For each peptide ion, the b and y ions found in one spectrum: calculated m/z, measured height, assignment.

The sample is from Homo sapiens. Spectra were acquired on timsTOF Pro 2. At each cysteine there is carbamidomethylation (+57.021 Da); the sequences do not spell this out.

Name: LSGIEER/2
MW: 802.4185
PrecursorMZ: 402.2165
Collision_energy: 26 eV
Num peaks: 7
258.14 8 b3
304.16 8 y2
433.20 17 y3
546.29 16 y4
603.31 88 y5
629.31 5 b6
690.34 100 y6

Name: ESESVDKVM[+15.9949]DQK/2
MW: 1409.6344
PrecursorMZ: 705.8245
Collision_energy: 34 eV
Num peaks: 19
217.08 71 b2
275.17 66 y2
346.12 68 b3
390.20 80 y3
433.16 25 b4
532.22 43 b5
537.23 77 y4
636.30 50 y5
647.25 36 b6
764.40 8 y6
775.35 21 b7
874.42 45 b8
879.42 100 y7
978.49 71 y8
1021.45 99 b9
1065.52 40 y9
1136.48 51 b10
1194.57 9 y10
1264.54 23 b11

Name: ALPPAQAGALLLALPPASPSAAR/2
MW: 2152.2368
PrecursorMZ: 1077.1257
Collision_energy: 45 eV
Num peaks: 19
501.28 28 y5
578.33 44 b6
588.31 50 y6
649.37 77 b7
706.39 58 b8
756.40 40 y8
777.43 97 b9
853.45 100 y9
890.51 23 b10
966.54 54 y10
1003.59 52 b11
1037.57 57 y11
1116.68 44 b12
1150.66 57 y12
1187.71 26 b13
1263.74 27 y13
1300.80 51 b14
1376.83 23 y14
1575.92 45 y17

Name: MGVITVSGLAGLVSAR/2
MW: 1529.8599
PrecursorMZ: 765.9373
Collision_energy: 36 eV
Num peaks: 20
288.14 67 b3
333.19 9 y3
401.22 9 b4
432.26 41 y4
502.27 48 b5
601.34 10 b6
602.36 60 y6
673.40 61 y7
688.37 41 b7
745.39 33 b8
786.48 23 y8
843.50 100 y9
858.48 43 b9
929.51 35 b10
930.54 91 y10
986.53 41 b11
1029.61 34 y11
1099.62 68 b12
1130.65 22 y12
1198.69 44 b13